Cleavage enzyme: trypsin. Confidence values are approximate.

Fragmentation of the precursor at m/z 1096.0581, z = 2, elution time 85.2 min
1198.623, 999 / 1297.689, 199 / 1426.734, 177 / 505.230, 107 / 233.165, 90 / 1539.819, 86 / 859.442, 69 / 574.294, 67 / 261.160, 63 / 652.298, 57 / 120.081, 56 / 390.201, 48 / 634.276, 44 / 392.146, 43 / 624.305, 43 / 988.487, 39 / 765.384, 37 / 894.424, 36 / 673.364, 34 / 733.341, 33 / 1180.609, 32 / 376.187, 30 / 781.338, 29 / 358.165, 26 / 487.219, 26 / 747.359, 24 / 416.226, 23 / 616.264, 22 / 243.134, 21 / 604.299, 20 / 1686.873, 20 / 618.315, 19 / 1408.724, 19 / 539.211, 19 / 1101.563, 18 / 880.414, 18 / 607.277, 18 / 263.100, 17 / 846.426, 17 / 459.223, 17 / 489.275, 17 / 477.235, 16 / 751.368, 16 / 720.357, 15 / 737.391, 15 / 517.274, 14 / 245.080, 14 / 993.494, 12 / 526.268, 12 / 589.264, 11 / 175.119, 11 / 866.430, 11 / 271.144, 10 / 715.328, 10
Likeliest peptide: FIEDFLEVPIEWVGTGPSR, probability 0.99
Modified residues: none; Elemental formula: C103H151N23O30; Calculated monoisotopic mass: 2190.0997 Da; Mass error: +0.9 ppm; Intensity explained: 86%; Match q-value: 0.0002; Observed mass: 2190.102 Da; Order not shown by the fragments: F1-I2, G16-S18
Fragment ions: 1198.623 = y11, 1297.689 = y12, 1426.734 = y13, 505.230 = b4, 233.165 = a2, 1539.819 = y14, 859.442 = y8, 574.294 = y6, 261.160 = b2, 652.298 = b5, 120.081 = imm(F), 390.201 = b3, 392.146 = EDF internal, 624.305 = a5, 988.487 = y9, 765.384 = b6, 894.424 = b7, 673.364 = y7, 1180.609 = y11-H2O, 376.187 = DFL internal, 487.219 = b4-H2O, 416.226 = y4, 243.134 = IE internal, 1686.873 = y15, 1408.724 = y13-H2O, 1101.563 = y10, 489.275 = FLEV internal, 477.235 = a4, 737.391 = a6, 517.274 = y5, 993.494 = b8, 526.268 = PIEW internal, 175.119 = y1, 866.430 = a7